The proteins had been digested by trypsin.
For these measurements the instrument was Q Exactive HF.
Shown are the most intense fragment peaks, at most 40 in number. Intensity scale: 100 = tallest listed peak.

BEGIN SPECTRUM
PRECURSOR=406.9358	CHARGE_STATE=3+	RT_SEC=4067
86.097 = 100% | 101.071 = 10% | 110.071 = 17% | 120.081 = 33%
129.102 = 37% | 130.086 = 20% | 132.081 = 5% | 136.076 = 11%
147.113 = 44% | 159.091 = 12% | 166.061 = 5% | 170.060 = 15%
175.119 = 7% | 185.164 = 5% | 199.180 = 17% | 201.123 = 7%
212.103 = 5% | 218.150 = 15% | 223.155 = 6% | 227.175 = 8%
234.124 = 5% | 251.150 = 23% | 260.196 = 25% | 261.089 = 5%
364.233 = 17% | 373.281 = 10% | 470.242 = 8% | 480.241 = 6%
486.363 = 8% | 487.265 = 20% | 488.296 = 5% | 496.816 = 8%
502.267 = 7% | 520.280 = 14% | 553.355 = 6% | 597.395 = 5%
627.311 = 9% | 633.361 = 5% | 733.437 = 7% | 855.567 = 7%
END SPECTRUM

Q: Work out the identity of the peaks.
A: 147.113: y1 +K | 260.196: y2 +L | 373.281: y3 +L | 486.363: y4 +L | 855.567: y7 +LQQ | 496.816: y8(2+) +H | 553.355: y9(2+) +L | 227.175: b2 +LL | 364.233: b3 +H | 733.437: b6 +LQQ | 129.102: y1-H2O | 130.086: y1-NH3 | 597.395: y5-NH3 | 488.296: y8-NH3(2+) | 199.180: a2 | 223.155: internal LH-CO | 251.150: internal LH | 86.097: imm L/I | 101.071: imm Q | 110.071: imm H

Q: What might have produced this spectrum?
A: LLHLQQLLLK - very high